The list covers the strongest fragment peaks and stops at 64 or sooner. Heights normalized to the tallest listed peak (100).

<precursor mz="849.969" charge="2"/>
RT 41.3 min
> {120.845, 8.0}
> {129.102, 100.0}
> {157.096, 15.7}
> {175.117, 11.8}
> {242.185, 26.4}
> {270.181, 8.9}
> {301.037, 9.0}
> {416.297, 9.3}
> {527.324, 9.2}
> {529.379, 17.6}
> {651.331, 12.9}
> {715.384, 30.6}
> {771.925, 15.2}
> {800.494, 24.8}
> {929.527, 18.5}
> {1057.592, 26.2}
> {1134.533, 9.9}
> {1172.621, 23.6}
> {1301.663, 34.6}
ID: GVLKEDQEGVDILRK (near certain)
Calculated mass: 1697.9312 Da
Matched intensity: 91%
Cleavages seen: 9 of 14
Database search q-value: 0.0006
Protein: Uncharacterized protein (NITMOv2_3627, A0A0K2GGQ6)
Position in protein: 91-105
Taxon: Nitrospira moscoviensis
Assigned peaks:
> {120.845, 8.0} none
> {129.102, 100.0} a2+
> {157.096, 15.7} b2+
> {175.117, 11.8} none
> {242.185, 26.4} a3+
> {270.181, 8.9} b3+
> {301.037, 9.0} none
> {416.297, 9.3} y3+
> {527.324, 9.2} b5+
> {529.379, 17.6} y4+
> {651.331, 12.9} y11++
> {715.384, 30.6} y12++
> {771.925, 15.2} y13++
> {800.494, 24.8} y7+
> {929.527, 18.5} y8+
> {1057.592, 26.2} y9+
> {1134.533, 9.9} none
> {1172.621, 23.6} y10+
> {1301.663, 34.6} y11+

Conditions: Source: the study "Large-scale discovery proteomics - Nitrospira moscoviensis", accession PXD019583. The sample derives from Nitrospira moscoviensis. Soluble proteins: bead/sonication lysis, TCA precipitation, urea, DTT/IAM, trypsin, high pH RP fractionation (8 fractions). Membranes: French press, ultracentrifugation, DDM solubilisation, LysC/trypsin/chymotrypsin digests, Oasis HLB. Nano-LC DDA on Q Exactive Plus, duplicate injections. Experimental condition: run type: fraction series; strain: M-1; genome: NZ_CP011801.1; material: cells; medium: NOB mineral salts medium with nitrite; setting: membrane bioreactor, steady state; extract: soluble protein fraction, high pH reversed-phase fractionated; fraction: high pH fraction 3. Enzyme used for proteolysis: trypsin.